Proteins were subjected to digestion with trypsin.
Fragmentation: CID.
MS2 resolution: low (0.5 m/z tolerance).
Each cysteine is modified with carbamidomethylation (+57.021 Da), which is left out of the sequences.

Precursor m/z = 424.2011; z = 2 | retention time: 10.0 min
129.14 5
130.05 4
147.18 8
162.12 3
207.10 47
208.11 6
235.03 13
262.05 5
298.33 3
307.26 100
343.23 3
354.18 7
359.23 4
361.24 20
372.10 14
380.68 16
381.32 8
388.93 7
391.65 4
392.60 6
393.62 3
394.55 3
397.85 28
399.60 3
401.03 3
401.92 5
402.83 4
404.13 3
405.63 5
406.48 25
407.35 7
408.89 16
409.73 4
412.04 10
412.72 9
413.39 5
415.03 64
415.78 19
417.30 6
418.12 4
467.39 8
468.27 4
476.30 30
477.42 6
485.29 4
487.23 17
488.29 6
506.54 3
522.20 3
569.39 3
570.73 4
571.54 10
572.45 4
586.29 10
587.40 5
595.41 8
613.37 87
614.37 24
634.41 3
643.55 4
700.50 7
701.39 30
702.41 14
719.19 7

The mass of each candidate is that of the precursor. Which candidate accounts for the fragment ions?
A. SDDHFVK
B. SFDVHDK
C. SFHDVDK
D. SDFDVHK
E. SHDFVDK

Candidate C. Matching b and y ions: 4 for A, 9 for B, 12 for C, 3 for D and 7 for E.

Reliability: near certain, 99%
Fragment ions: 129.14 (y1-H2O) | 147.18 (y1) | 207.10 (a2) | 235.03 (b2) | 307.26 (y5 2+) | 343.23 (y3-H2O) | 354.18 (b3-H2O) | 361.24 (y3) | 372.10 (b3) | 380.68 (y6 2+) | 415.03 (precursor-H2O 2+) | 476.30 (y4) | 477.42 (y4 isotope) | 487.23 (b4) | 488.29 (b4 isotope) | 586.29 (b5) | 595.41 (y5-H2O) | 613.37 (y5) | 614.37 (y5 isotope) | 701.39 (b6) | 702.41 (b6 isotope)